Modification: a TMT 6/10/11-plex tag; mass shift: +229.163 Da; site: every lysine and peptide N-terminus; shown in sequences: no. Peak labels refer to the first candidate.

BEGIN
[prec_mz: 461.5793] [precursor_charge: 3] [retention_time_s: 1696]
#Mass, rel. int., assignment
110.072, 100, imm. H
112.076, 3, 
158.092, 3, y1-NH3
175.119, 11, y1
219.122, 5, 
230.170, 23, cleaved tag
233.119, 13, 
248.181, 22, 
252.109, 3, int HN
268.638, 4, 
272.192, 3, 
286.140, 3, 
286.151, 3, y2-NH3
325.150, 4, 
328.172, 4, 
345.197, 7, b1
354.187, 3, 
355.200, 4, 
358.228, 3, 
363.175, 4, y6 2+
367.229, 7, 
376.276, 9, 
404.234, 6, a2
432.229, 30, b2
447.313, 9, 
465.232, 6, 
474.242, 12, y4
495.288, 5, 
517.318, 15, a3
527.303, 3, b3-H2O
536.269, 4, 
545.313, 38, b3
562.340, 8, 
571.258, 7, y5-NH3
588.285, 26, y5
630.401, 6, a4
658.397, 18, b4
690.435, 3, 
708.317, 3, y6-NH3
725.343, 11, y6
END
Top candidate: DSLLHNGNQR (confidence 0.99)
Monoisotopic mass: 1381.7265 Da
Precursor mass error: -7.5 ppm
Share of listed intensity explained: 73%
Bond coverage: 7 of 9
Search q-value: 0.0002
Protein match: Myotilin (MYOT, A0A9L0SLA5)
Position in protein: 479-488
Precursor neutral mass: 1381.716 Da
Stretches of unproven order: G7-Q9

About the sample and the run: Source organism: Equus caballus. Experimental condition: strain: Warmblood; material: gluteus medius muscle; mixed groups: myofibrillar myopathy and control horses in one TMT10 set; extract: RIPA buffer protein extract, tryptic peptides. Cleavage enzyme: trypsin. Run on Q Exactive HF.